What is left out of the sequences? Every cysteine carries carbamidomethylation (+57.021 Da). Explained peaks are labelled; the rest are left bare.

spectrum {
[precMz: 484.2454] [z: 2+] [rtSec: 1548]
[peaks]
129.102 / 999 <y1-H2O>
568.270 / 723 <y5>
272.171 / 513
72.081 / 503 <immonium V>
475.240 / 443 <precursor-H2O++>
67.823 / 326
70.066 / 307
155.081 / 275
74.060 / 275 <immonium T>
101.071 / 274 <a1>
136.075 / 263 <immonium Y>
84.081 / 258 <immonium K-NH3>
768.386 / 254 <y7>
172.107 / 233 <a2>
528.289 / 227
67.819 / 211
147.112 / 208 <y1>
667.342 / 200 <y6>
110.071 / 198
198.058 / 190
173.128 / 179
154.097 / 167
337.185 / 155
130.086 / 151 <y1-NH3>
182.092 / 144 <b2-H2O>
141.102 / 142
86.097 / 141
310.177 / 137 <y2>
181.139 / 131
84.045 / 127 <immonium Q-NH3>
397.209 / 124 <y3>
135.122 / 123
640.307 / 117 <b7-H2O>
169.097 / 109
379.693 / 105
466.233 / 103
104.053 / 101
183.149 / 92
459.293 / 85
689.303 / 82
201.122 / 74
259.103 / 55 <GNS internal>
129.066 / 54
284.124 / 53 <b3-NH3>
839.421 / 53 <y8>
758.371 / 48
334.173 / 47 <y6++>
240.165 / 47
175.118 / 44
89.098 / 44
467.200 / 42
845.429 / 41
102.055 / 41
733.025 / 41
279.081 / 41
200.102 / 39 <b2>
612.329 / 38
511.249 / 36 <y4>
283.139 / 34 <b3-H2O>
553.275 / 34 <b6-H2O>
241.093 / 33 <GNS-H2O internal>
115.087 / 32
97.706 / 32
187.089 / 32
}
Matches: {"QATVGNSYK": 0.99}
Chemical formula: C41H66N12O15; Calculated mass: 966.4771 Da; Error: -0.8 ppm; Matched intensity: 56%; Precursor neutral mass: 966.476 Da

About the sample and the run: The sample material stems from Homo sapiens. Sample details: strain: HCA2-hTert; material: primary fibroblasts; genotype: ATG7 knockout; treatment: heavy SILAC labeling (13C6 Arg, 13C6 Lys); time: 2 days of labeling; medium: SILAC MEM with 15% dialyzed FBS; setting: confluent quiescent culture. Fragmentation mode: HCD.